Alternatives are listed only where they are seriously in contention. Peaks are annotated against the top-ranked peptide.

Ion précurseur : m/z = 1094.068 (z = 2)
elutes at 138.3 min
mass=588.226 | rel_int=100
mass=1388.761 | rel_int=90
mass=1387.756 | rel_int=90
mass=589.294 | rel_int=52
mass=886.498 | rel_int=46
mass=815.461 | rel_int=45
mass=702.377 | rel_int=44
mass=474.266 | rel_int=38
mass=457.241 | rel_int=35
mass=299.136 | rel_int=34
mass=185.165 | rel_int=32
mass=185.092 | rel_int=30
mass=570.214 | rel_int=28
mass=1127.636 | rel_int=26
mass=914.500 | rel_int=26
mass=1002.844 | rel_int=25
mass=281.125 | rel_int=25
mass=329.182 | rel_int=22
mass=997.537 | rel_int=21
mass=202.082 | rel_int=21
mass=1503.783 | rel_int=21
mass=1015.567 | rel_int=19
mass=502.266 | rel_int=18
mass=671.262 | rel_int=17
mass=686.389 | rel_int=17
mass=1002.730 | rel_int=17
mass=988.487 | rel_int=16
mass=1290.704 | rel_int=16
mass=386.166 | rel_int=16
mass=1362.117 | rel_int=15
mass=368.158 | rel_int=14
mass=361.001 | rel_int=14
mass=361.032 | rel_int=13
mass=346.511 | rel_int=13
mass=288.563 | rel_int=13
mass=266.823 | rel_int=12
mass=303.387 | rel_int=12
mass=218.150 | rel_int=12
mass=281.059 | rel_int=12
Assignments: 218.150: y2 +AK | 474.266: y4 +QQ | 589.294: y5 +D | 702.377: y6 +I | 815.461: y7 +L | 886.498: y8 +A | 1127.636: y10 +LQ | 1290.704: y11 +Y | 1387.756: y12 +P | 329.182: y3-NH3 | 457.241: y4-NH3 | 997.537: y9-NH3 | 185.165: a2 | 185.092: int PS | 202.082: int SN | 281.125: int PSN-H2O | 299.136: int PSN | 386.166: int PSNS | 502.266: int PYLQ | 588.226: int PSNSSD | 686.389: int PYLQAL | 1388.761: y12 isotope
Plausible peptides:
1) VLPSNSSDPYLQALIDQQAK | strong
Modified residues: none | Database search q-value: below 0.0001 | Source protein: arsenite-transporting ATPase (CT1939, Q8KB52) | Protein positions: 241-260 | Species: Chlorobaculum tepidum | Precursor neutral mass: 2186.121 Da

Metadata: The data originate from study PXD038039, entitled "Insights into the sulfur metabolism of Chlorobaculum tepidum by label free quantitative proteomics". The sample was prepared from Chlorobaculum tepidum TLS. Sample conditions: material: whole cell lysate; time: 40 hours post incubation. Protein cleavage by trypsin. Fragmentation | HCD.